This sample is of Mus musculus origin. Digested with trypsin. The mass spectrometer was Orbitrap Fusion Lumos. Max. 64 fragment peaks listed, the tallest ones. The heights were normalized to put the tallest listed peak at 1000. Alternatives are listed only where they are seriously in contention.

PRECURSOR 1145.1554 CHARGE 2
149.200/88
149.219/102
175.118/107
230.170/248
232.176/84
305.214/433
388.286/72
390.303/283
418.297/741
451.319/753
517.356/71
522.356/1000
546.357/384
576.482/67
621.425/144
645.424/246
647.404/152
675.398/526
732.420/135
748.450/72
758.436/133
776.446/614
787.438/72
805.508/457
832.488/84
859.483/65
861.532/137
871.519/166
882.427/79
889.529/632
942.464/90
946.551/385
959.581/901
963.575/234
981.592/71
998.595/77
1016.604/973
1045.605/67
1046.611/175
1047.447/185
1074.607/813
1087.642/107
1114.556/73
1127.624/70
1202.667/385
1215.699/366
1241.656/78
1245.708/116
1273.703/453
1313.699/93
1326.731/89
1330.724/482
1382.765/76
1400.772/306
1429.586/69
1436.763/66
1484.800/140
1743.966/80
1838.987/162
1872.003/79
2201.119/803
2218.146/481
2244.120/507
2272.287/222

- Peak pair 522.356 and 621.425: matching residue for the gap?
  Gap: 99.069 | Match: valine (V) | Residue mass: 99.068

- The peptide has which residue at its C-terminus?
  That is lysine (K).

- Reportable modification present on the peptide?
  Yes. To be listed: a TMTpro tag on the N-terminus and a TMTpro tag on K18.

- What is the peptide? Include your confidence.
  1. (tmtpro)-LQETLGQAGAGPGPSVAK(tmtpro) (99%)

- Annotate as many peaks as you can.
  {"y1": 451.319, "y2": 522.356, "y3": 621.425, "y5": 805.508, "y7": 959.581, "y8": 1016.604, "y9": 1087.642, "y11": 1215.699, "y13": 1400.772, "y16": 1743.966, "y17": 1872.003, "b1": 418.297, "b2": 546.357, "b3": 675.398, "b4": 776.446, "b5": 889.529, "b6": 946.551, "b7": 1074.607, "b9": 1202.667, "b10": 1273.703, "b11": 1330.724, "b13": 1484.800, "b17": 1838.987, "y8-H2O": 998.595, "y12-NH3": 1326.731, "y13-H2O": 1382.765, "b4-H2O": 758.436, "b5-H2O": 871.519, "b11-NH3": 1313.699, "a1": 390.303, "a3": 647.404, "a4": 748.450, "a5": 861.532, "a7": 1046.611, "a10": 1245.708, "intact tag": 305.214}

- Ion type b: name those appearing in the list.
  b1, b2, b3, b4, b5, b6, b7, b9, b10, b11, b13 and b17.